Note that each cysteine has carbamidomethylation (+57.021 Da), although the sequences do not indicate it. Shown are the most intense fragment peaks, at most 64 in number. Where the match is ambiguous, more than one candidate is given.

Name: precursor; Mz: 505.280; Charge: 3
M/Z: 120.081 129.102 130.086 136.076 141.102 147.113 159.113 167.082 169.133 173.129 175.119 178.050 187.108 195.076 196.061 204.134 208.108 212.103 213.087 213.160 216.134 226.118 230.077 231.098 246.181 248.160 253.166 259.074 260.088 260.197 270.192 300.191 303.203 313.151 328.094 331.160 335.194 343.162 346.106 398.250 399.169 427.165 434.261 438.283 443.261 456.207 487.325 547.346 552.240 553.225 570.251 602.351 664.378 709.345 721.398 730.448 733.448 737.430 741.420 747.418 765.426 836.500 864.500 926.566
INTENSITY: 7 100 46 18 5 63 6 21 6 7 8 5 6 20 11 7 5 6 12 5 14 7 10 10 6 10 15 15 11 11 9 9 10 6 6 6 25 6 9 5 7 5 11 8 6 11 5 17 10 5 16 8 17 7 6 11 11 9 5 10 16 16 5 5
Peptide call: EESKNPVKDNILK
Conf.: 0.99
Modifications: none | Explained intensity: 37% | Taxon: Treponema denticola | Order not fixed by the main ion series: E1-N5, N10-I11
What each peak is: y1 +K (147.113), y2 +L (260.197), y4 +NI (487.325), y5 +D (602.351), y6 +K (730.448), y8 +PV (926.566), b6(2+) (343.162), y1-H2O (129.102), y1-NH3 (130.086), b4-H2O (456.207), b5-H2O (570.251), a2 (231.098)

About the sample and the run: Origin (species): Treponema denticola ATCC 35405. Conditions of this sample: strain: ATCC 35405. Enzyme used for proteolysis: trypsin. Instrument = Q Exactive.